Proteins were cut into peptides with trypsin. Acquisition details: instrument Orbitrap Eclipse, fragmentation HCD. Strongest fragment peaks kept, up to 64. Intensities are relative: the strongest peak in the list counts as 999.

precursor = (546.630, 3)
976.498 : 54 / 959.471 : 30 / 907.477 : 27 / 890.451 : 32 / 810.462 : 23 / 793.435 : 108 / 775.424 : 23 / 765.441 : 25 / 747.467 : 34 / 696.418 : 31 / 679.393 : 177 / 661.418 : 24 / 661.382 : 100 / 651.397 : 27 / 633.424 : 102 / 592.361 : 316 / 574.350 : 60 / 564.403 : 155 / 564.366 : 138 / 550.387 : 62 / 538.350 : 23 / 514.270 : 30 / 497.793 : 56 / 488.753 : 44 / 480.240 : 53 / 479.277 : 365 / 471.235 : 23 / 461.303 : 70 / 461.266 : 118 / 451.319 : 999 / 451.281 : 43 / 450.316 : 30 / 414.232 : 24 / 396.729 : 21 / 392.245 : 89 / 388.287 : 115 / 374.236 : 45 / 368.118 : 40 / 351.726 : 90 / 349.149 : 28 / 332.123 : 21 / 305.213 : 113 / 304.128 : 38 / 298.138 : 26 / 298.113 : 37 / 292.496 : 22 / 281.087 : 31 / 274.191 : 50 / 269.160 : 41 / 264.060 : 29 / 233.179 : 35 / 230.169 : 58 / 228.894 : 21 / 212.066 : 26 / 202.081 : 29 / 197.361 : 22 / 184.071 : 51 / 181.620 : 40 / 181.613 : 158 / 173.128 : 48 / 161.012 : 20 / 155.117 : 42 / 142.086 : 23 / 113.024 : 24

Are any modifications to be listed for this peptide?
Yep: a TMTpro tag on the N-terminus, phosphorylation on S7 and a TMTpro tag on K9.

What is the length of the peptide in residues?
The peptide is 9 residues long.

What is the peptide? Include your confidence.
(+304.21)-SSLSNNS(+79.97)LK(+304.21) (prob. 99%)

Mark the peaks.
184.07 = int SN-H2O, 202.08 = int SN, 274.19 = y_2-NH3++, 281.09 = int S(+79.97)L, 305.21 = tag ion, 374.24 = y_4-H3PO4++, 392.25 = b_1, 451.28 = a_2, 451.32 = y_1, 461.27 = b_2-H2O, 479.28 = b_2, 564.37 = a_3, 564.40 = y_2, 574.35 = b_3-H2O, 592.36 = b_3, 633.42 = y_3-H3PO4, 651.40 = a_4, 661.38 = b_4-H2O, 679.39 = b_4, 747.47 = y_4-H3PO4, 765.44 = a_5, 775.42 = b_5-H2O, 793.44 = b_5, 890.45 = b_6-NH3, 907.48 = b_6, 976.50 = b_7-H3PO4

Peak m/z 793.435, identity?
m/z 793.435 = b_5; the first 5 residues (SSLSN), charge 1+.

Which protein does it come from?
Ankyrin repeat domain-containing protein 50 (ANKRD50, Q9ULJ7), residues 1177 to 1185.

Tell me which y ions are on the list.
y1 and y2.